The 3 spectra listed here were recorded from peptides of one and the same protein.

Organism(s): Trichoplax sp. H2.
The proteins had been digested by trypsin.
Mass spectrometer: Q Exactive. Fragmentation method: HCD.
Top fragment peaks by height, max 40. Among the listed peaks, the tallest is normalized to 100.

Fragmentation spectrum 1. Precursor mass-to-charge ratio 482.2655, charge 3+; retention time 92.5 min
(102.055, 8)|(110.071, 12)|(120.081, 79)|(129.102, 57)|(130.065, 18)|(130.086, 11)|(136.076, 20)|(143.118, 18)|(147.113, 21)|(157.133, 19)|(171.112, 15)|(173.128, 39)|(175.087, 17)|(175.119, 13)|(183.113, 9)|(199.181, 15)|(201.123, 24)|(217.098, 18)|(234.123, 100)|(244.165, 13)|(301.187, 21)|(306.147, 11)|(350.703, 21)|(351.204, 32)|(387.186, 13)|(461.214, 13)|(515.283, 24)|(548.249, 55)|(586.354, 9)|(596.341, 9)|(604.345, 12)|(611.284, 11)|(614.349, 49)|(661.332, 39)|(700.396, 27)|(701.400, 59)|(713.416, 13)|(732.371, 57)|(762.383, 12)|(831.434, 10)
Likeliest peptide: KVASEVVAISC[Carbamidomethyl]GPK
Chance of being right: 0.99
Fragment ions:
Imm-E	102.055
y1-18	129.102
y1-17	130.086
y1	147.113
y2	244.165
y3	301.187
int. VASE	387.186
y4	461.214
b5	515.283
y5	548.249
a6	586.354
b6-18	596.341
b6	614.349
y6	661.332
b7	713.416
y7	732.371
y8	831.434

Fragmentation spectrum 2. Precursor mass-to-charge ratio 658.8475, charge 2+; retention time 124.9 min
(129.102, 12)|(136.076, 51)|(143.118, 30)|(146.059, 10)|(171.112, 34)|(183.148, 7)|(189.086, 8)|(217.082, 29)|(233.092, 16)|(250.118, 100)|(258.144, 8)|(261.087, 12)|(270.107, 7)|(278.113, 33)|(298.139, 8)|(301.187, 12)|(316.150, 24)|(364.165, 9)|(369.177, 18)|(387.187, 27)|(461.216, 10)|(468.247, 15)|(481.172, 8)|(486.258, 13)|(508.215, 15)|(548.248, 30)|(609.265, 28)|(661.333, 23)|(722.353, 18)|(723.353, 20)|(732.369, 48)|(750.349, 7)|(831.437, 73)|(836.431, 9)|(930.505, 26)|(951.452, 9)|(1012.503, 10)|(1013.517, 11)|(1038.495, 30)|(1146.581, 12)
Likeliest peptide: VASEVVAISC[Carbamidomethyl]GPK
Chance of being right: 0.99
Fragment ions:
y1-18	129.102
a2	143.118
b2	171.112
int. SE-28	189.086
int. SE	217.082
b3	258.144
int. SEV-18	298.139
y3	301.187
int. SEV	316.150
b4-18	369.177
b4	387.187
y4	461.216
b5-18	468.247
b5	486.258
y5	548.248
y6	661.333
y7	732.369
y8	831.437
y9	930.505
y11	1146.581
Apparently also in the isolation window: NYSDIITGSC[Carbamidomethyl]GK [z=2] - b2 278.113, y3 364.165, y5 508.215, y6 609.265, y7 722.353

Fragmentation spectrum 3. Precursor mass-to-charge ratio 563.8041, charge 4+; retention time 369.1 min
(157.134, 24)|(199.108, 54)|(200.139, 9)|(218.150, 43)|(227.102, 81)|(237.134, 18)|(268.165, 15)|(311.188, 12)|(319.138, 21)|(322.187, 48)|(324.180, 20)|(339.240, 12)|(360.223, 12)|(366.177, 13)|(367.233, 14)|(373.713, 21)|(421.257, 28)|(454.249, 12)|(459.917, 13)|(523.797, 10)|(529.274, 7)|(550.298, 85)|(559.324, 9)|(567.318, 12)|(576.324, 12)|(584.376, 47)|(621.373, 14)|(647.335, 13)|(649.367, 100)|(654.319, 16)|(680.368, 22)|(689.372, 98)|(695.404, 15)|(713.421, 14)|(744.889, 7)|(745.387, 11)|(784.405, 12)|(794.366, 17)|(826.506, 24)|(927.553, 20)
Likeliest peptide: AIHVEVPEPESHTLEPLGVAK
Chance of being right: 0.99
Fragment ions:
a2	157.134
int. PE-28	199.108
y2-18	200.139
y2	218.150
int. PE	227.102
int. HV	237.134
int. PLG	268.165
b3	322.187
int. HVE	366.177
int. PLGV	367.233
b7^2	373.713
b4	421.257
y13^3	459.917
y10-18^2	523.797
b5	550.298
y11-18^2	567.318
y11^2	576.324
y6	584.376
a6	621.373
b6	649.367
b12-18^2	654.319
y13-18^2	680.368
y13^2	689.372
y7-18	695.404
y7	713.421
y14-18^2	744.889
y14-17^2	745.387
y8	826.506
y9	927.553

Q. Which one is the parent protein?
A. Electron transfer flavoprotein subunit beta (TRIADDRAFT_37485, B3RU85, Trichoplax adhaerens).

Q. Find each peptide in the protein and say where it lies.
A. KVASEVVAISCGPK (55-68), VASEVVAISCGPK (56-68), AIHVEVPEPESHTLEPLGVAK (85-105).

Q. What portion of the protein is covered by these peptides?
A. 35 of its 254 residues (14%).